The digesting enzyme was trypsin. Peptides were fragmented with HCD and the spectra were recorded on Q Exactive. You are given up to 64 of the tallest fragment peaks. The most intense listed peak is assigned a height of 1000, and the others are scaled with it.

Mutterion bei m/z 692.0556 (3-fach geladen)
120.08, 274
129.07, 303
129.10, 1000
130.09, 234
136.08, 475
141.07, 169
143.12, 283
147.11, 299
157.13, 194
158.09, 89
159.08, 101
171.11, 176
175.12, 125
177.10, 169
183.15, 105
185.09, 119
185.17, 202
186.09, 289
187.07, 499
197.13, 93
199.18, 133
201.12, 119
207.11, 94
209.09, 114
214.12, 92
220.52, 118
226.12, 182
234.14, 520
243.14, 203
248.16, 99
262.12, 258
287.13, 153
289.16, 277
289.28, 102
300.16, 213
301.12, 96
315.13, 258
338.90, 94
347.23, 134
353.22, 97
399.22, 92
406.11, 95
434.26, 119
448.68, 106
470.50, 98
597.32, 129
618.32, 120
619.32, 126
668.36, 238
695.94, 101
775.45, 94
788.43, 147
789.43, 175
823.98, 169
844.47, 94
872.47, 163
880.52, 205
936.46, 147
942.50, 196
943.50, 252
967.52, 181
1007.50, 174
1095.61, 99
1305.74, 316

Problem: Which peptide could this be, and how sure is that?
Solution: GAGEIVNKPIKEAVAYSISK, probability 0.99

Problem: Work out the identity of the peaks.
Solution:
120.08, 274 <unknown>
129.07, 303 <b2>
129.10, 1000 <y1-H2O>
130.09, 234 <y1-NH3>
136.08, 475 <imm(Y)>
141.07, 169 <unknown>
143.12, 283 <unknown>
147.11, 299 <y1>
157.13, 194 <unknown>
158.09, 89 <a3>
159.08, 101 <unknown>
171.11, 176 <unknown>
175.12, 125 <unknown>
177.10, 169 <unknown>
183.15, 105 <unknown>
185.09, 119 <unknown>
185.17, 202 <unknown>
186.09, 289 <b3>
187.07, 499 <unknown>
197.13, 93 <unknown>
199.18, 133 <unknown>
201.12, 119 <unknown>
207.11, 94 <unknown>
209.09, 114 <unknown>
214.12, 92 <unknown>
220.52, 118 <unknown>
226.12, 182 <unknown>
234.14, 520 <y2>
243.14, 203 <unknown>
248.16, 99 <unknown>
262.12, 258 <unknown>
287.13, 153 <a4>
289.16, 277 <unknown>
289.28, 102 <unknown>
300.16, 213 <int GEI>
301.12, 96 <unknown>
315.13, 258 <b4>
338.90, 94 <unknown>
347.23, 134 <y3>
353.22, 97 <unknown>
399.22, 92 <int GEIV>
406.11, 95 <unknown>
434.26, 119 <y4>
448.68, 106 <unknown>
470.50, 98 <unknown>
597.32, 129 <y5>
618.32, 120 <unknown>
619.32, 126 <unknown>
668.36, 238 <y6>
695.94, 101 <unknown>
775.45, 94 <unknown>
788.43, 147 <unknown>
789.43, 175 <unknown>
823.98, 169 <y15++>
844.47, 94 <unknown>
872.47, 163 <unknown>
880.52, 205 <y16++>
936.46, 147 <unknown>
942.50, 196 <unknown>
943.50, 252 <unknown>
967.52, 181 <y9>
1007.50, 174 <unknown>
1095.61, 99 <y10>
1305.74, 316 <y12>